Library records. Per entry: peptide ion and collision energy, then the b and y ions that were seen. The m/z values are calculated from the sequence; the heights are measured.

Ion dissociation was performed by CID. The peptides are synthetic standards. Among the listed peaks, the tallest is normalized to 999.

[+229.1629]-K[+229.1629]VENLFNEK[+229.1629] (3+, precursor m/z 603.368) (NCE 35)
m=521.837 i=999 b5²⁺
m=465.295 i=839 b4²⁺
m=619.361 i=776 y3
m=408.273 i=733 b3²⁺
m=766.430 i=670 y4
m=716.914 i=595 b8²⁺
m=595.371 i=574 b6²⁺
m=376.276 i=425 y1
m=652.392 i=361 b7²⁺
m=505.318 i=330 y2
m=993.557 i=181 y6
m=879.514 i=149 y5
m=294.218 i=138 b1²⁺
m=343.752 i=106 b2²⁺
m=587.428 i=85 b1
m=929.582 i=74 b4
m=815.539 i=64 b3
m=1042.666 i=64 b5
m=1122.599 i=53 y7
m=1221.668 i=42 y8
m=686.497 i=21 b2
m=1189.734 i=21 b6
m=1303.777 i=21 b7
m=1432.820 i=21 b8
m=188.642 i=11 y1²⁺

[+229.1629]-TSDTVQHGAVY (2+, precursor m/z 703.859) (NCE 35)
m=613.322 i=999 b10²⁺
m=563.788 i=929 b9²⁺
m=528.270 i=270 b8²⁺
m=861.452 i=210 b6
m=499.759 i=120 b7²⁺
m=533.277 i=70 b3
m=546.267 i=70 y5
m=733.393 i=60 b5
m=998.510 i=40 b7
m=874.442 i=30 y8
m=634.325 i=20 b4

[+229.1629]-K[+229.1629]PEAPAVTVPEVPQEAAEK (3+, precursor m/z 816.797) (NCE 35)
m=1097.547 i=999 y10
m=626.887 i=758 b8²⁺
m=676.421 i=643 b9²⁺
m=576.363 i=321 b7²⁺
m=772.384 i=287 y7
m=526.829 i=276 b6²⁺
m=789.469 i=184 b11²⁺
m=724.948 i=149 b10²⁺
m=839.003 i=138 b12²⁺
m=407.265 i=126 b3²⁺
m=1351.835 i=115 b9
m=442.784 i=92 b4²⁺
m=587.428 i=92 b1
m=549.277 i=80 y10²⁺
m=871.452 i=80 y8
m=675.331 i=69 y6
m=884.561 i=69 b4
m=491.310 i=57 b5²⁺
m=1151.719 i=57 b7
m=1196.616 i=57 y11
m=1297.663 i=57 y12
m=1000.495 i=46 y9
m=418.230 i=34 y4
m=547.272 i=34 y5
m=782.914 i=34 y15²⁺
m=951.559 i=34 b14²⁺
m=1016.080 i=34 b15²⁺
m=1052.651 i=34 b6
m=1252.767 i=34 b8
m=598.812 i=23 y11²⁺
m=684.481 i=23 b2
m=649.335 i=11 y12²⁺
m=887.529 i=11 b13²⁺
m=981.613 i=11 b5
m=1051.599 i=11 b16²⁺
m=1448.888 i=11 b10

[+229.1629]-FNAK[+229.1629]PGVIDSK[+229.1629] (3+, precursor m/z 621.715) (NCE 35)
m=700.919 i=999 b9²⁺
m=460.292 i=699 b4²⁺
m=463.308 i=619 y2
m=586.863 i=460 b7²⁺
m=944.561 i=270 y7
m=578.335 i=180 y3
m=691.419 i=180 y4
m=744.435 i=180 b10²⁺
m=643.405 i=160 b8²⁺
m=537.329 i=150 b6²⁺
m=376.276 i=80 y1
m=847.509 i=80 y6
m=919.577 i=80 b4
m=651.413 i=70 y8²⁺
m=562.319 i=60 b3
m=377.239 i=50 b1
m=472.784 i=30 y7²⁺
m=491.282 i=30 b2
m=686.932 i=30 y9²⁺
m=790.487 i=30 y5

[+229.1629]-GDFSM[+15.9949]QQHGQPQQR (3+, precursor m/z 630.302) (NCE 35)
m=528.289 i=999 y4
m=713.369 i=922 y6
m=681.309 i=538 b10²⁺
m=850.428 i=461 y7
m=588.769 i=384 b8²⁺
m=402.219 i=307 b2
m=425.718 i=307 y7²⁺
m=617.280 i=230 b9²⁺
m=744.344 i=230 y12²⁺
m=1039.472 i=230 b7
m=636.319 i=154 b4
m=656.347 i=154 y5
m=783.354 i=154 b5
m=793.865 i=154 b12²⁺
m=857.894 i=154 b13²⁺
m=911.413 i=154 b6
m=549.287 i=77 b3

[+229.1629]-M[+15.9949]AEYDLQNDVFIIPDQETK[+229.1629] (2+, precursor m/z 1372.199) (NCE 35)
m=946.504 i=999 y6
m=1059.588 i=340 y7
m=1797.893 i=280 b13
m=734.425 i=240 y4
m=1684.809 i=180 b12
m=1319.741 i=160 y9
m=1418.809 i=140 y10
m=1172.672 i=120 y8
m=1424.656 i=110 b10
m=855.376 i=100 b5
m=1325.588 i=100 b9
m=1571.725 i=100 b11
m=1889.022 i=80 y14
m=477.323 i=50 y2
m=1647.879 i=50 y12
m=1096.518 i=40 b7
m=1533.836 i=40 y11
m=849.452 i=30 y5
m=968.460 i=30 b6
m=1210.561 i=30 b8
m=606.366 i=20 y3
m=740.349 i=20 b4
m=1775.938 i=20 y13
m=577.285 i=10 b3

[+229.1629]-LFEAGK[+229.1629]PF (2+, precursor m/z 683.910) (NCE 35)
m=552.845 i=999 b6²⁺
m=619.365 i=280 b3
m=1024.567 i=250 y7
m=748.456 i=220 y5
m=343.254 i=160 b1
m=601.371 i=160 b7²⁺
m=877.498 i=110 y6
m=490.323 i=100 b2
m=620.397 i=90 y3
m=747.424 i=50 b5
m=677.418 i=40 y4
m=690.402 i=40 b4
m=1104.682 i=40 b6
m=263.139 i=20 y2

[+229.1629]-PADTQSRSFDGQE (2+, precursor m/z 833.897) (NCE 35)
m=667.831 i=999 b10²⁺
m=513.287 i=160 b3
m=1154.507 i=110 y10
m=610.317 i=40 b9²⁺
m=760.371 i=40 b12²⁺
m=493.267 i=20 b7²⁺
m=398.260 i=10 b2
m=696.341 i=10 b11²⁺
m=742.393 i=10 b5

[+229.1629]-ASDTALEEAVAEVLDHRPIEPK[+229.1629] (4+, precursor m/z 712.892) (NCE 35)
m=553.338 i=999 y7²⁺
m=816.967 i=260 y12²⁺
m=610.851 i=220 y8²⁺
m=788.435 i=190 b6
m=866.501 i=190 y13²⁺
m=667.393 i=180 y9²⁺
m=675.351 i=170 b5
m=781.449 i=140 y11²⁺
m=644.697 i=120 y15³⁺
m=902.020 i=90 y14²⁺
m=1117.557 i=80 b9
m=473.328 i=70 y2
m=484.808 i=60 y6²⁺
m=716.927 i=60 y10²⁺
m=792.746 i=60 b20³⁺
m=917.478 i=60 b7
m=812.508 i=50 y5
m=940.976 i=50 b16²⁺
m=966.541 i=50 y15²⁺
m=544.981 i=40 y12³⁺
m=578.003 i=40 y13³⁺
m=602.371 i=40 y3
m=1019.026 i=40 b17²⁺
m=601.682 i=30 y14³⁺
m=679.687 i=30 b17³⁺
m=1046.520 i=30 b8
m=1216.626 i=30 b10
m=604.314 i=20 b4
m=687.711 i=20 y16³⁺
m=1031.062 i=20 y16²⁺
m=1105.668 i=20 y7
m=376.276 i=10 y1
m=406.758 i=10 y5²⁺
m=503.266 i=10 b3
m=749.732 i=10 b19³⁺

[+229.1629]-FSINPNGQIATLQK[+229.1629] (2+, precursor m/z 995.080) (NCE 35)
m=1298.763 i=999 y10
m=691.398 i=899 b4
m=1412.806 i=440 y11
m=1087.667 i=420 y8
m=789.503 i=380 y5
m=902.493 i=310 b6
m=464.271 i=300 b2
m=577.355 i=290 b3
m=718.466 i=250 y4
m=1613.885 i=240 b13
m=1200.657 i=220 b9
m=376.276 i=180 y1
m=504.334 i=180 y2
m=617.418 i=170 y3
m=1201.710 i=170 y9
m=1612.922 i=170 y13
m=377.239 i=160 b1
m=1271.695 i=160 b10
m=1372.742 i=100 b11
m=1485.826 i=90 b12
m=788.450 i=80 b5
m=1525.890 i=80 y12
m=959.515 i=70 b7
m=1030.646 i=60 y7
m=649.885 i=20 y10²⁺
m=706.907 i=20 y11²⁺
m=806.965 i=20 y13²⁺

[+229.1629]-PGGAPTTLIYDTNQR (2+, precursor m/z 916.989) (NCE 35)
m=518.268 i=999 y4
m=1315.710 i=979 b11
m=1321.675 i=829 y11
m=512.303 i=470 b4
m=1037.619 i=400 b9
m=441.266 i=320 b3
m=924.535 i=220 b8
m=796.358 i=200 y6
m=811.451 i=170 b7
m=1200.683 i=150 b10
m=384.244 i=110 b2
m=1022.527 i=90 y8
m=1123.574 i=90 y9
m=1658.859 i=90 b14
m=633.295 i=80 y5
m=1392.712 i=80 y12
m=1449.733 i=80 y13
m=1506.755 i=80 y14
m=710.403 i=70 b6
m=909.442 i=60 y7
m=1530.800 i=50 b13
m=1224.622 i=40 y10
m=1416.757 i=40 b12
m=417.220 i=20 y3
m=511.767 i=20 y8²⁺
m=609.356 i=20 b5
m=303.178 i=10 y2